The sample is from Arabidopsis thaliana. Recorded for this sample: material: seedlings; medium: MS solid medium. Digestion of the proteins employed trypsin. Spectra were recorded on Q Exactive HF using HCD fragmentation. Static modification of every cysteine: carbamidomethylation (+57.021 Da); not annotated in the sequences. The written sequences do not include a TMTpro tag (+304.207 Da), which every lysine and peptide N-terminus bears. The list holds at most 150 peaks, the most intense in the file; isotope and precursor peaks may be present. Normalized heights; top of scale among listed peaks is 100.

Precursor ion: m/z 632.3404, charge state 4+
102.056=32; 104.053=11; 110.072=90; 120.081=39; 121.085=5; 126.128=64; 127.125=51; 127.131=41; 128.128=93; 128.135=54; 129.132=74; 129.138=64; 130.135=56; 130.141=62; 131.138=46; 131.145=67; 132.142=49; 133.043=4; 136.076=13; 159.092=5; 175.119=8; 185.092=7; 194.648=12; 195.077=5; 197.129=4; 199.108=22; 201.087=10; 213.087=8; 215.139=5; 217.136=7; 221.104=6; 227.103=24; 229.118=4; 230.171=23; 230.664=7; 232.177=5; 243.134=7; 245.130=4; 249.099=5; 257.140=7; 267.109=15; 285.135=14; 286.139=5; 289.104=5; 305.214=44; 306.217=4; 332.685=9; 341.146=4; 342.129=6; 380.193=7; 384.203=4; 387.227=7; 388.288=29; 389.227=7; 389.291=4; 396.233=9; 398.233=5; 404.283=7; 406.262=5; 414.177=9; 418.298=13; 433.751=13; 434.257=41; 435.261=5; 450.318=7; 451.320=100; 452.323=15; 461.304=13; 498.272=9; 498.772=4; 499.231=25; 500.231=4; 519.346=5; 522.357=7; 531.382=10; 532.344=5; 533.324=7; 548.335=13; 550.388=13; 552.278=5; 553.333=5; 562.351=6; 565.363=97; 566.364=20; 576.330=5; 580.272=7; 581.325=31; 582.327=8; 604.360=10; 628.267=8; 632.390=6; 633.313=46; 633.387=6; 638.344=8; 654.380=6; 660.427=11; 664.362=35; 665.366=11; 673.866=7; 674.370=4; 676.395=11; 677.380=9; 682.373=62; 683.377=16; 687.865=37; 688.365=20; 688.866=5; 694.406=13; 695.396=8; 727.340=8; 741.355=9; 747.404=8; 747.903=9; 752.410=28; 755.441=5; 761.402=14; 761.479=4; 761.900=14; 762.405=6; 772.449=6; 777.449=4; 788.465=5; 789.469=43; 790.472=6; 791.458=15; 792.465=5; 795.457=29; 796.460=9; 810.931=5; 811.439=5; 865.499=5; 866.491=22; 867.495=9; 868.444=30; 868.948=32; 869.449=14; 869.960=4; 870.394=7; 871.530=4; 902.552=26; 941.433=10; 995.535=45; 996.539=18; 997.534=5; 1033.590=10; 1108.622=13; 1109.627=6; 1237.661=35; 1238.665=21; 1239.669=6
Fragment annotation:
imm E: 102.06
imm H: 110.07
imm F: 120.08
imm F isotope: 121.09
tag reporter: 126.13
tag reporter: 127.13
tag reporter: 127.13
tag reporter: 128.13
tag reporter: 128.14
tag reporter: 129.13
tag reporter: 129.14
tag reporter: 130.14
tag reporter: 130.14
tag reporter: 131.14
tag reporter: 131.15
tag reporter: 132.14
int(DP-CO): 185.09
int(TL-H2O): 197.13
int(PE-CO): 199.11
int(AE): 201.09
int(DP): 213.09
int(TL): 215.14
int(PE): 227.10
int(EI): 243.13
int(EH-H2O): 249.10
int(HF-CO): 257.14
int(EH): 267.11
int(HF): 285.14
int(HF) isotope: 286.14
cleaved tag: 305.21
cleaved tag isotope: 306.22
int(PEN): 341.15
int(DPE): 342.13
int(IEH): 380.19
int(HFV): 384.20
y4-H2O++: 387.23
y4++: 396.23
a1: 406.26
int(EHF): 414.18
b1: 434.26
b1 isotope: 435.26
y1: 451.32
y1 isotope: 452.32
int(HFVD): 499.23
int(HFVD) isotope: 500.23
y2-NH3: 548.34
a2: 553.33
y2: 565.36
y2 isotope: 566.36
b2: 581.33
b2 isotope: 582.33
a3: 654.38
b3-H2O: 664.36
b3-H2O isotope: 665.37
y3-H2O: 676.40
y3-NH3: 677.38
b3: 682.37
b3 isotope: 683.38
b9++: 687.87
b9++ isotope: 688.37
b9++ 2nd isotope: 688.87
y3: 694.41
b10++: 761.40
b10++ isotope: 761.90
b10++ 2nd isotope: 762.41
b4-H2O: 777.45
y4: 791.46
y4 isotope: 792.47
b4: 795.46
b4 isotope: 796.46
b11++: 810.93
b11++ isotope: 811.44
b5: 866.49
b5 isotope: 867.50
b12++: 868.44
b12++ isotope: 868.95
b12++ 2nd isotope: 869.45
b6: 995.54
b6 isotope: 996.54
b6 2nd isotope: 997.53
b7: 1108.62
b7 isotope: 1109.63
b8: 1237.66
b8 isotope: 1238.67
b8 2nd isotope: 1239.67
Ranked matches:
- EFTLAEIEHFVDPENK 99%
PTMs: only the fixed ones
Molecular formula: C103[13C]14H178N22[15N]4O35
Precursor mass error: +1.0 ppm
Share of listed intensity explained: 77%
Bond coverage: 15 of 15
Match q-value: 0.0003